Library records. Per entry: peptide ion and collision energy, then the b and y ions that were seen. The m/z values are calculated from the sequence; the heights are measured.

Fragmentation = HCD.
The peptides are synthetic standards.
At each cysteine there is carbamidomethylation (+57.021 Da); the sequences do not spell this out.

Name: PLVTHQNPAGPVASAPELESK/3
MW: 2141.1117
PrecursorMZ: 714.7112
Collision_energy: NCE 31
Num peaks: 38
147.113 94 y1
211.144 180 b2
234.145 175 y2
310.213 72 b3
338.692 64 b6^2+
351.687 93 y6^2+
363.187 91 y3
387.206 70 y7^2+
395.714 804 b7^2+
411.260 16 b4
444.240 458 b8^2+
476.271 133 y4
479.759 152 b9^2+
508.270 396 b10^2+
548.319 59 b5
556.796 184 b11^2+
564.301 301 y11^2+
605.314 28 y5
606.330 143 b12^2+
641.849 47 b13^2+
676.378 205 b6
676.856 149 y14^2+
685.365 56 b14^2+
702.367 999 y6
773.404 373 y7
790.421 598 b7
860.436 613 y8
866.437 31 y17^2+
931.473 855 y9
958.510 360 b9
966.495 51 y19^2+
998.510 62 b20^2+
1015.532 574 b10
1030.542 148 y10
1127.594 198 y11
1184.616 330 y12
1255.653 43 y13
1352.706 41 y14

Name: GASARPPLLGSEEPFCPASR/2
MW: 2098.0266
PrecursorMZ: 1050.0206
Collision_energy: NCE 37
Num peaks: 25
175.119 337 y1
216.098 145 b3
262.151 146 y2
287.135 57 b4
430.241 322 y4
443.236 999 b5
504.285 55 b11^2+
590.259 95 y10^2+
590.271 95 y5
750.426 102 b8
828.906 371 y15^2+
834.393 883 y7
835.404 347 b16^2+
863.510 62 b9
942.475 47 y17^2+
963.435 205 y8
1092.478 55 y9
1136.606 192 b12
1179.510 87 y10
1236.531 243 y11
1265.648 514 b13
1349.615 152 y12
1509.770 49 b15
1559.752 122 y14
1656.805 568 y15

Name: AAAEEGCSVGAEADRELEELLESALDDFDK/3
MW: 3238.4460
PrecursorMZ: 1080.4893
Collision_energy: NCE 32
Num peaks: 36
143.081 588 b2
147.113 141 y1
214.119 542 b3
262.140 221 y2
343.161 277 b4
409.208 378 y3
472.204 152 b5
524.235 388 y4
529.225 55 b6
639.262 360 y5
689.256 83 b7
752.346 339 y6
776.288 42 b8
823.383 287 y7
875.356 55 b9
910.415 561 y8
961.473 144 y16^2+
987.921 95 b19^2+
1018.987 37 y17^2+
1039.458 562 y9
1054.505 175 y18^2+
1119.026 205 y19^2+
1132.458 66 b12
1152.542 387 y10
1154.545 180 y20^2+
1183.056 999 y21^2+
1232.590 271 y22^2+
1265.626 141 y11
1276.106 416 y23^2+
1356.121 268 y24^2+
1384.632 681 y25^2+
1394.669 129 y12
1449.153 341 y26^2+
1513.675 118 y27^2+
1523.711 97 y13
1549.193 89 y28^2+

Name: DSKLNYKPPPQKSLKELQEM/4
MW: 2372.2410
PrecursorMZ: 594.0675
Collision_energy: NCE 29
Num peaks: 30
150.058 968 y1
203.066 75 b2
279.101 191 y2
331.161 54 b3
425.227 134 b7^2+
444.239 124 y11^3+
444.245 124 b4
473.753 171 b8^2+
495.268 57 b13^3+
508.941 83 y13^3+
522.280 164 b9^2+
553.300 104 y9^2+
558.288 149 b5
570.806 106 b10^2+
575.661 58 b15^3+
618.676 101 b16^3+
634.835 137 b11^2+
656.370 299 b17^3+
665.855 118 y11^2+
699.056 632 b18^3+
714.382 283 y12^2+
721.352 268 b6
724.401 187 y18^3+
742.071 567 b19^3+
742.399 999 b13^2+
762.908 688 y13^2+
777.381 100 y6
849.446 151 b7
890.465 69 y7
977.497 126 y8

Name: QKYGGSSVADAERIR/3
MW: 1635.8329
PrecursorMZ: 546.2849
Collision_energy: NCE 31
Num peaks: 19
175.119 46 y1
222.656 21 y3^2+
257.161 14 b2
288.203 11 y2
322.696 133 y5^2+
380.209 9 y6^2+
415.728 13 y7^2+
420.224 31 b3
444.304 12 y3
465.262 10 y8^2+
508.778 32 y9^2+
552.294 48 y10^2+
580.805 115 y11^2+
609.315 567 y12^2+
644.384 34 y5
690.847 999 y13^2+
754.894 21 y14^2+
759.411 5 y6
830.448 7 y7

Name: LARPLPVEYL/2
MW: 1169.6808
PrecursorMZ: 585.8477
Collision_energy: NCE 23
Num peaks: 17
132.102 76 y1
185.128 5 b2
295.165 391 y2
324.713 37 b6^2+
341.230 38 b3
374.247 31 b7^2+
424.208 37 y3
438.769 240 b8^2+
520.300 285 b9^2+
551.366 148 b5
620.329 85 y5
648.419 10 b6
747.488 224 b7
830.466 30 y7
876.530 999 b8
986.567 9 y8
1039.594 168 b9

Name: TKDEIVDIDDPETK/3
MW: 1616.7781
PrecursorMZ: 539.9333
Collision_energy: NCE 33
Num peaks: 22
147.113 62 y1
230.150 155 b2
237.632 30 y4^2+
248.160 292 y2
294.155 14 b5^2+
343.690 9 b6^2+
345.177 80 b3
377.203 31 y3
401.203 37 b7^2+
409.201 27 y7^2+
474.256 999 y4
515.259 18 b9^2+
587.304 516 b5
589.283 241 y5
686.372 96 b6
704.310 679 y6
801.399 411 b7
817.394 184 y7
932.421 395 y8
1029.510 7 b9
1031.489 25 y9
1144.537 6 b10

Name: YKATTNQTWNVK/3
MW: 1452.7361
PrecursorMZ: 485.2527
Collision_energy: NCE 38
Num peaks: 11
147.113 668 y1
246.181 413 y2
273.655 999 y4^2+
292.166 233 b2
360.224 519 y3
363.203 153 b3
464.250 85 b4
546.303 778 y4
565.298 126 b5
647.351 465 y5
679.341 84 b6

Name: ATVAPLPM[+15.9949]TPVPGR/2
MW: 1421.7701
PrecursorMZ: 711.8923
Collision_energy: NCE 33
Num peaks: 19
173.092 164 b2
175.119 172 y1
272.160 306 b3
329.193 212 y3
343.198 206 b4
435.729 847 y8^2+
440.250 47 b5
492.271 44 y9^2+
525.314 227 y5
540.797 192 y10^2+
553.334 22 b6
576.316 140 y11^2+
626.362 116 y6
773.397 43 y7
870.450 623 y8
983.534 78 y9
1080.587 999 y10
1151.624 116 y11
1250.693 22 y12

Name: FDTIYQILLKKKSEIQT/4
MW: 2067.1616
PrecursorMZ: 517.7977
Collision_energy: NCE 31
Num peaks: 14
120.066 999 y1
248.124 56 y2
263.103 922 b2
364.150 691 b3
477.234 337 b4
481.287 54 y8^2+
537.830 76 y9^2+
594.372 225 y10^2+
640.298 159 b5
650.914 312 y11^2+
714.943 277 y12^2+
768.356 74 b6
796.475 403 y13^2+
853.017 89 y14^2+

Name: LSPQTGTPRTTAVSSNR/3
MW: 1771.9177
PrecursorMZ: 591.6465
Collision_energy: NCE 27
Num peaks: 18
175.119 7 y1
201.123 142 b2
426.235 7 b4
463.226 15 y4
527.282 10 b5
544.794 82 y10^2+
562.294 11 y5
584.304 6 b6
595.318 38 y11^2+
623.829 259 y12^2+
633.331 8 y6
674.352 695 y13^2+
685.352 10 b7
734.379 45 y7
738.382 232 y14^2+
786.908 999 y15^2+
830.424 98 y16^2+
835.427 76 y8

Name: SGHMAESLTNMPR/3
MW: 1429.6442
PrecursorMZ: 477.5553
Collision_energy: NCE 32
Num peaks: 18
136.589 20 y2^2+
145.061 80 b2
175.119 295 y1
259.131 29 y4^2+
272.172 999 y2
282.120 863 b3
307.124 41 b6^2+
350.640 33 b7^2+
403.212 640 y3
413.160 285 b4
484.197 452 b5
517.255 406 y4
580.247 52 b11^2+
613.240 401 b6
618.303 326 y5
700.272 297 b7
731.387 52 y6
813.356 32 b8

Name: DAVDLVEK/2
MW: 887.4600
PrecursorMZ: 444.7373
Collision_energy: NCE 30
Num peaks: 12
147.113 269 y1
187.071 642 b2
276.155 277 y2
286.140 58 b3
351.705 45 y6^2+
375.224 200 y3
401.167 32 b4
488.308 285 y4
514.251 23 b5
603.335 999 y5
702.403 928 y6
773.440 48 y7

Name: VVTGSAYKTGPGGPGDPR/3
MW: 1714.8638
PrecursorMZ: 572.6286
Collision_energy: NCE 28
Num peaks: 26
175.119 19 y1
199.144 259 b2
271.140 17 y5^2+
272.172 999 y2
300.192 37 b3
357.213 8 b4
376.688 12 y8^2+
515.282 6 b6
519.770 17 y11^2+
541.273 21 y5
598.294 10 y6
601.302 42 y12^2+
636.820 42 y13^2+
655.316 14 y7
678.346 12 b7
680.336 67 y14^2+
708.847 130 y15^2+
722.857 11 b16^2+
752.369 25 y8
759.371 555 y16^2+
808.905 28 y17^2+
809.390 53 y9
910.438 30 y10
964.510 7 b10
1038.533 7 y11
1201.596 7 y12